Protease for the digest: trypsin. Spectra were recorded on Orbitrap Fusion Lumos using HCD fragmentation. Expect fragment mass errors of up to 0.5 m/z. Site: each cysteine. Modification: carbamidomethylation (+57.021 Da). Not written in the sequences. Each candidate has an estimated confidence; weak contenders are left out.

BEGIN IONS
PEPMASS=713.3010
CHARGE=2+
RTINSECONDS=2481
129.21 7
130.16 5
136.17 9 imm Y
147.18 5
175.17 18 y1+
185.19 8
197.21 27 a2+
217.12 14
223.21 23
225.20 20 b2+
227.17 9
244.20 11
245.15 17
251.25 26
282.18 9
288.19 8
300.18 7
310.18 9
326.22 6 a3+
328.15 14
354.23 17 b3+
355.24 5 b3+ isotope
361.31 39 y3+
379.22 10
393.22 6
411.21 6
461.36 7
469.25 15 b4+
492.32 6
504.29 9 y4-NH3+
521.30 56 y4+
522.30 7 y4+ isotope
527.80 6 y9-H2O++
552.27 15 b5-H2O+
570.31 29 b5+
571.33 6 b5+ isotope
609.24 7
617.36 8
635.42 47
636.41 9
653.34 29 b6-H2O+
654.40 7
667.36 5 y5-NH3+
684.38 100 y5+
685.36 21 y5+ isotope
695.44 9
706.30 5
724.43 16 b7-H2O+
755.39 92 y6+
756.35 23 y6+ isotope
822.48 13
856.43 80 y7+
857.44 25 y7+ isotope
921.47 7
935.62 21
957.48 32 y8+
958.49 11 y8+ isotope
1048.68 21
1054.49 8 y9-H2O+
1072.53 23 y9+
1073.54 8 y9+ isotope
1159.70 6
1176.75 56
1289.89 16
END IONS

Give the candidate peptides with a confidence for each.
1. [-17.0265]-QLEDTTAYCGER | 99%

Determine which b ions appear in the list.
b2, b3, b4 and b5.

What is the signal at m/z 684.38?
At m/z 684.38 the ion is y5+, which denotes the last 5 residues (YCGER), charge 1+.

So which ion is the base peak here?
m/z 684.38 = y5+; the last 5 residues (YCGER), charge 1+.

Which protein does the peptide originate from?
Myosin-binding protein C, slow-type (MYBPC1, Q00872), residues 347 to 358.